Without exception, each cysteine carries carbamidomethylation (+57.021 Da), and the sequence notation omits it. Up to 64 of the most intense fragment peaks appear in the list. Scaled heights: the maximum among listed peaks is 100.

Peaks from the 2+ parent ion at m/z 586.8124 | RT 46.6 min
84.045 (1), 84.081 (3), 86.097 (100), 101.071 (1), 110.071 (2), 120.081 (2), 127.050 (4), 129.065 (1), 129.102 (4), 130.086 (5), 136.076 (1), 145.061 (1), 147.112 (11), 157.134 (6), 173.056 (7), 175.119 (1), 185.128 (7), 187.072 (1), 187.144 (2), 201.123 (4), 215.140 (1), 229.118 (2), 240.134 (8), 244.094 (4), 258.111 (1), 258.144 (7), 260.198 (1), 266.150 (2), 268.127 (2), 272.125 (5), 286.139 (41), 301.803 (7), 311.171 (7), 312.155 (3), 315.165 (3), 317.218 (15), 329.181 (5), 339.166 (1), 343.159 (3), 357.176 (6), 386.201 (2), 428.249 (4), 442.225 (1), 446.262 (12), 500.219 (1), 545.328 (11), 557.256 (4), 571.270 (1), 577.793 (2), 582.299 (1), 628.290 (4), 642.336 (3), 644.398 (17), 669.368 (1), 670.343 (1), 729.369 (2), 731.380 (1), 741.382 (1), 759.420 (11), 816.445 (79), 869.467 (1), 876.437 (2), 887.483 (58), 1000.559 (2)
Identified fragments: Imm-E-H2O (84.045); Imm-K-NH3 (84.081); Imm-L/I (86.097); AG-CO internal (101.071); AG internal (129.065); y1-H2O (129.102); y1-NH3 (130.086); a2 (145.061); y1 (147.112); LA-CO internal (157.134); b2 (173.056); LA internal (185.128); EG internal (187.072); DL-CO internal (201.123); DL internal (229.118); AGD internal (244.094); a3 (258.144); y2 (260.198); b3-H2O (268.127); GDV internal (272.125); b3 (286.139); y3 (317.218); a4 (329.181); b4-H2O (339.166); AGDV internal (343.159); b4 (357.176); y4-H2O (428.249); y4 (446.262); y5 (545.328); b7 (628.290); y6 (644.398); y7 (759.420); y8 (816.445); y9-H2O (869.467); y9 (887.483); y10 (1000.559)
ID: GDLAGDVVEGIK
Posterior probability: 0.99
Calculated monoisotopic mass: 1171.6085 Da
Error: +1.5 ppm
Intensity explained: 87%
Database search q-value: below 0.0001
Taxon: Sordaria macrospora
Precursor neutral mass: 1171.610 Da
Order not fixed by the main ion series: G1-D2

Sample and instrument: Sample from Sordaria macrospora. Conditions of this sample: strain: R19027 (wild type); genotype: wild type; genome: PRJNA391581; material: mycelium; time: 7 days; medium: BMM liquid medium; method: trypsin digestion, pH 8. Proteins were digested with trypsin.